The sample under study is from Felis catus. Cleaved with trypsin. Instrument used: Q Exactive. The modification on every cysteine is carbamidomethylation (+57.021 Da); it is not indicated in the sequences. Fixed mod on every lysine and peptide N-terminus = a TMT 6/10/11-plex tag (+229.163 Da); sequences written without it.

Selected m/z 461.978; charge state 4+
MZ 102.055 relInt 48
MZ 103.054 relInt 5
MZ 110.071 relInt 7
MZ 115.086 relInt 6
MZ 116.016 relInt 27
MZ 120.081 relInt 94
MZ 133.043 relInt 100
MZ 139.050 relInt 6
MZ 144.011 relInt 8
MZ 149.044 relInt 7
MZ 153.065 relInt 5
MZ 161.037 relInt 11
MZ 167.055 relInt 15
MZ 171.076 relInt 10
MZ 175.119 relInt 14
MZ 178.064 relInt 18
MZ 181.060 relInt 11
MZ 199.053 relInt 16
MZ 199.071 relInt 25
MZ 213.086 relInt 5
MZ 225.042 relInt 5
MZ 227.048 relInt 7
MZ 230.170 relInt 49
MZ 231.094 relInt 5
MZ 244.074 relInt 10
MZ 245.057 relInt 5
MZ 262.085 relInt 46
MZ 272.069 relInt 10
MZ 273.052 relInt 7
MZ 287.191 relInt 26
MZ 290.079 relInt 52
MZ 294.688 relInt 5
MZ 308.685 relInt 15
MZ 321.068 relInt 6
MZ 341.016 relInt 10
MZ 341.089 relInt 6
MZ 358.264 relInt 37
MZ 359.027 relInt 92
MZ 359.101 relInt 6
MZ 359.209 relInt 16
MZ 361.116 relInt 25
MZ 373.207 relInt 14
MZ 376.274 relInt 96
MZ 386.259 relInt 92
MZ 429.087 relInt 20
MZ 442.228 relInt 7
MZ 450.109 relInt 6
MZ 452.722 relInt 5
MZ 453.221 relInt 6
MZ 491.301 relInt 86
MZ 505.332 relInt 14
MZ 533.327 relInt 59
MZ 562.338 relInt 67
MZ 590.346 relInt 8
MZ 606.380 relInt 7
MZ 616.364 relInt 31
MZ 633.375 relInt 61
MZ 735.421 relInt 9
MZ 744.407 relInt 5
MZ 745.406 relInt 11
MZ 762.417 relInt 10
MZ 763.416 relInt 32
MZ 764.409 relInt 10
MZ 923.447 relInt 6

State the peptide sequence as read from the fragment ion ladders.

Precursor: m/z 461.978; charge: 4+; neutral mass: 1843.883 Da.

With water plus a proton (19.018) as the starting point, the y ladder from the C-terminus reads:
y1 376.274: +357.256 = K(+229.16)
y2 491.301: +115.027 = D
y3 562.338: +71.037 = A
y4 633.375: +71.037 = A
y5 762.417: +129.042 = E
Remainder from the last y ion to MH+: 1082.47 = an unassigned stretch

For the b series, read from the N-terminus and start from a proton (1.007):
b1 287.191: +286.184 = G with the terminal +229.16
b2 386.259: +99.068 = V
b3 533.327: +147.068 = F
b5 763.416: +230.089 = tentatively E + T, or M + V, order unknown
b6 923.447: +160.031 = C(+57.02)

Given the precursor mass, the b ion at 923.447 and the y ion at 762.417 break bonds that are 160.03 apart: C(+57.02)

Putting the steps together: GVF<gap 230.089>CCEAADK. This is not a full sequence.

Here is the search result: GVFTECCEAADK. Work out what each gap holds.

TE weighs 230.090, for the gap of 230.089.
The whole peptide comes to 1843.885 Da, against 1843.883 measured.

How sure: very high
Assignments: 376.274 = y1+ | 491.301 = y2+ | 562.338 = y3+ | 633.375 = y4+ | 762.417 = y5+ | 287.191 = b1+ | 386.259 = b2+ | 533.327 = b3+ | 763.416 = b5+ | 923.447 = b6+ | 744.407 = y5-H2O+ | 452.722 = y6-H2O++ | 616.364 = b4-H2O+ | 745.406 = b5-H2O+ | 358.264 = a2+ | 505.332 = a3+ | 735.421 = a5+ | 262.085 = EC-CO internal | 272.069 = EC-H2O internal | 290.079 = EC internal | 321.068 = CC internal | 361.116 = CEA internal | 450.109 = ECC internal | 102.055 = immonium E | 120.081 = immonium F | 133.043 = immonium C(cam) | 230.170 = whole tag